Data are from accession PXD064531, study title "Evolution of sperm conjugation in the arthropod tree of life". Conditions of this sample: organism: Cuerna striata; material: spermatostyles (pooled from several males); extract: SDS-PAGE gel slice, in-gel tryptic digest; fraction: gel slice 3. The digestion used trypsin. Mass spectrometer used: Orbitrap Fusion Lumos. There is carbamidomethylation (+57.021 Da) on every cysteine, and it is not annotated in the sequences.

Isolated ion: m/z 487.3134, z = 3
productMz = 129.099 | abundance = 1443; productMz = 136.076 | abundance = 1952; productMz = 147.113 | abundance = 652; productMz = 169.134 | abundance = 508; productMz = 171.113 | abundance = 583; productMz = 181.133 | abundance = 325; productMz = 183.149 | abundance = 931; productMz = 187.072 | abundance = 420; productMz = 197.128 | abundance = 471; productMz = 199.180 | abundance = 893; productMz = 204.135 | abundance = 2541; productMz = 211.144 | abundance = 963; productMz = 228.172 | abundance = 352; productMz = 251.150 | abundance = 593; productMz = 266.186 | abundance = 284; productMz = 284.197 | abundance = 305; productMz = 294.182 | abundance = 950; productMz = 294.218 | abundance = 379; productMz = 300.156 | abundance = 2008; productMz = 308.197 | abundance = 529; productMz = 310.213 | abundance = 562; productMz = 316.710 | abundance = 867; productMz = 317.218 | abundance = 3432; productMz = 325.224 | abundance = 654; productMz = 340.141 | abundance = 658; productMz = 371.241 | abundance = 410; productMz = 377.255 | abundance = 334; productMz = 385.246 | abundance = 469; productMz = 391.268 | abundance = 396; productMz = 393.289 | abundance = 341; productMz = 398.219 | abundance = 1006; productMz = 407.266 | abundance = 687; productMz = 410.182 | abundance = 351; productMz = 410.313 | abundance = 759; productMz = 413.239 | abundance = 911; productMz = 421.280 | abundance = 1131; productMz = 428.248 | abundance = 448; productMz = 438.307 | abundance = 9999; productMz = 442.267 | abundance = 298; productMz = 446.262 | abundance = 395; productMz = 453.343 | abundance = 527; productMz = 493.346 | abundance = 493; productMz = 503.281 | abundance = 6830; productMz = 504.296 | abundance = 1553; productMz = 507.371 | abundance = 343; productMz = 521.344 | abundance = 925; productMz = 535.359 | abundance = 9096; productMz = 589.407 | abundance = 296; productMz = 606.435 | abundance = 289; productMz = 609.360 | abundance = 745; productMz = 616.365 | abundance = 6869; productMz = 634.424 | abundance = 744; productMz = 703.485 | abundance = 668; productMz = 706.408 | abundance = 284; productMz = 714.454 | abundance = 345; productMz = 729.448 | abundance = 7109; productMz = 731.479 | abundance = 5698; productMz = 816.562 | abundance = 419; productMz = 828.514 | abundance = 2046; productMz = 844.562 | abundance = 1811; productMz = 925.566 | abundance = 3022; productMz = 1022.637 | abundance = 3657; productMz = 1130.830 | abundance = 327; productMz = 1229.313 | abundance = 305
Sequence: KVPLPPVLLGELGK
Probability: 99%
Formula: C70H122N16O17 | Calculated mass: 1458.9174 Da | Precursor mass error: +0.7 ppm | Share of listed intensity explained: 82% | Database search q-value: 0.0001 | Source protein: Peptidase M20 dimerisation domain-containing protein (g.19007, A0A1B6EJU9) | Location: 77-90 | Observed mass: 1458.918 Da
Annotated peaks:
147.113 y1 +K
204.135 y2 +G
317.218 y3 +L
446.262 y4 +E
503.281 y5 +G
616.365 y6 +L
729.448 y7 +L
828.514 y8 +V
925.566 y9 +P
1022.637 y10 +P
228.172 b2 +KV
325.224 b3 +P
438.307 b4 +L
535.359 b5 +P
316.710 b6^2 +P
731.479 b7 +V
844.562 b8 +L
428.248 y4-H2O
211.144 b2-NH3
308.197 b3-NH3
421.280 b4-NH3
714.454 b7-NH3
410.313 a4
703.485 a7
169.134 internal VP-CO
171.113 internal LG
187.072 internal GE
197.128 internal VP
284.197 internal LLG
294.182 internal PPV
300.156 internal LGE
310.213 internal VPL
407.266 internal VPLP
413.239 internal LLGE
609.360 internal PVLLGE